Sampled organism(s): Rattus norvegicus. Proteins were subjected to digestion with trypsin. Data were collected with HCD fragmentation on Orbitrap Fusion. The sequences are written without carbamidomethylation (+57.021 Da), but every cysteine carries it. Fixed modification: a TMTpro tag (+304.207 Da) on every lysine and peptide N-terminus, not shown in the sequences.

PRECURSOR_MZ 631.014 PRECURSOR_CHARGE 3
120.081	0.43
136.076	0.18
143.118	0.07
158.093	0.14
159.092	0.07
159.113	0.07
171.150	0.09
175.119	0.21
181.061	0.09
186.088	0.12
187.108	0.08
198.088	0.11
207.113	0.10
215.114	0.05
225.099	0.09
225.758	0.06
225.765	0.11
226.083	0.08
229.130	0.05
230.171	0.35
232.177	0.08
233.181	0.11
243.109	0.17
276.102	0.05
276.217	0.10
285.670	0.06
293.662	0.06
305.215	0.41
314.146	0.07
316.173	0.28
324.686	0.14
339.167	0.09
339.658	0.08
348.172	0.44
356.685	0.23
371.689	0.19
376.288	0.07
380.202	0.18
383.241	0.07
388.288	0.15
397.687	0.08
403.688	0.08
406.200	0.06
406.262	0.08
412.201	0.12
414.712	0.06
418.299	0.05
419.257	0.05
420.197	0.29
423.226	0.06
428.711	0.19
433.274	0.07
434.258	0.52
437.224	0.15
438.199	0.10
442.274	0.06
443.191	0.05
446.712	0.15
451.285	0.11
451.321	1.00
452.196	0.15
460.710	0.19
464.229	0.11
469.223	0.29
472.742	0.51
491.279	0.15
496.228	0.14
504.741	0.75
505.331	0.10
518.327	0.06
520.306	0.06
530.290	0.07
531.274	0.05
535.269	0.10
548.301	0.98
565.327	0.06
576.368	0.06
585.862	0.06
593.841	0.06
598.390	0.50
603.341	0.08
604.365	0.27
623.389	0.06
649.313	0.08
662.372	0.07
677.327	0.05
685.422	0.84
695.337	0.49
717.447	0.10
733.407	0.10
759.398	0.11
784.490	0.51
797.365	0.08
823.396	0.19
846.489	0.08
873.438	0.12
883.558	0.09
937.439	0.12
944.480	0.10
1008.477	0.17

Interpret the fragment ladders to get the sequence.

A precursor at m/z 631.014 with charge 3+ means a neutral mass of 1890.020 Da.

We read the y series from the C-terminus, starting from water plus a proton (19.018):
y1 451.321: +432.303 = K(+304.21)
y2 598.390: +147.069 = F
y3 685.422: +87.032 = S
y4 784.490: +99.068 = V
y5 883.558: +99.068 = V
Gap from the last y ion to MH+: 1007.47 = a gap that this step does not resolve

b fragments, read from the N-terminus, starting with one proton (1.007):
b1 434.258: +433.251 = E with the terminal +304.21
b2 548.301: +114.043 = N
b3 695.337: +147.036 = M(+15.99)
b4 823.396: +128.059 = Q
b5 937.439: +114.043 = N
b6 1008.477: +71.038 = A

The spectrum matches ENM(ox)QNAVVSFK, whose calculated mass is 1890.017 Da.

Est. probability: 99%
Assignments:
451.321 → y1
548.301 → b2
685.422 → y3
434.258 → b1
784.490 → y4
598.390 → y2
695.337 → b3
120.081 → immonium F
305.215 → whole tag
823.396 → b4
1008.477 → b6
873.438 → b5-CH4SO
937.439 → b5
759.398 → b4-CH4SO
944.480 → b6-CH4SO
883.558 → y5
406.262 → a1
433.274 → y5-H2O^2
530.290 → b2-H2O
314.146 → QNA internal
520.306 → a2
531.274 → b2-NH3
677.327 → b3-H2O